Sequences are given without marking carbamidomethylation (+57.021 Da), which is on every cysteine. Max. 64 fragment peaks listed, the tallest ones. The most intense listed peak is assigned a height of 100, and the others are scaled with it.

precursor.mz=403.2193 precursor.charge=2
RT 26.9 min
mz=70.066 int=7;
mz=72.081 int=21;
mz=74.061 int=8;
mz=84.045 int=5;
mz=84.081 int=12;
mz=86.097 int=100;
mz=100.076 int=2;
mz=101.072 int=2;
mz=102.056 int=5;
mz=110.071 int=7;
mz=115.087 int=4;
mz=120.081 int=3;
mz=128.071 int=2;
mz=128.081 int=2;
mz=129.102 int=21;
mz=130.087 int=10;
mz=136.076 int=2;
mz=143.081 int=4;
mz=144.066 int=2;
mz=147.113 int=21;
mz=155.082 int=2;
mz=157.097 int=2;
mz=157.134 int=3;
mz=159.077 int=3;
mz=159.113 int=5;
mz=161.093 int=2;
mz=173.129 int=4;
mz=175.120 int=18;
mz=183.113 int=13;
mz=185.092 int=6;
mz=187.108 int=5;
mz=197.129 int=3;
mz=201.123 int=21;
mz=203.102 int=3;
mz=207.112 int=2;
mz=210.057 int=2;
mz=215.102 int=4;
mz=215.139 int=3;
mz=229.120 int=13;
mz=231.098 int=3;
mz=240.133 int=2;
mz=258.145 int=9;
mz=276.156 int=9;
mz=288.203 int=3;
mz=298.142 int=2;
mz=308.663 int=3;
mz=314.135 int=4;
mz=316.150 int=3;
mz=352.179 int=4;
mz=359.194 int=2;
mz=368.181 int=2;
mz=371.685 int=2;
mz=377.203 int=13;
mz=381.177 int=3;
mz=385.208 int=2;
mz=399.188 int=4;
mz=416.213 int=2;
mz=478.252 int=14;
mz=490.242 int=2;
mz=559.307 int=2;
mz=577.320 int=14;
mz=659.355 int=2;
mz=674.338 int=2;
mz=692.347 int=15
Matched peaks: 147.113 y1 | 276.156 y2 | 377.203 y3 | 478.252 y4 | 577.320 y5 | 692.347 y6 | 229.120 b2 | 129.102 y1-H2O | 130.087 y1-NH3 | 258.145 y2-H2O | 359.194 y3-H2O | 559.307 y5-H2O | 674.338 y6-H2O | 201.123 a2 | 185.092 int. TT-H2O | 187.108 int. DV-CO | 203.102 int. TT | 215.102 int. DV | 231.098 int. TE | 298.142 int. DVT-H2O | 316.150 int. DVT | 72.081 immonium V | 74.061 immonium T | 84.045 immonium E-H2O | 84.081 immonium K-NH3 | 86.097 immonium L/I | 102.056 immonium E
Sequence: LDVTTEK (0.95); LDSTLEK (0.05)
Another sequence also explains some of the peaks.
Precursor mass error: +1.4 ppm
Share of listed intensity explained: 72%
Bond coverage: 6 of 6
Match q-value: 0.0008
Protein: Coatomer subunit beta (copb-1, Q9TYL9)
Organism: Caenorhabditis elegans
Residues the ladder does not order: none

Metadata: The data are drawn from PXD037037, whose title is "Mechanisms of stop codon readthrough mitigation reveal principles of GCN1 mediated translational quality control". The study covers Caenorhabditis elegans and Homo sapiens. The sample was digested using trypsin. MS instrument: Q Exactive HF | fragmentation: HCD.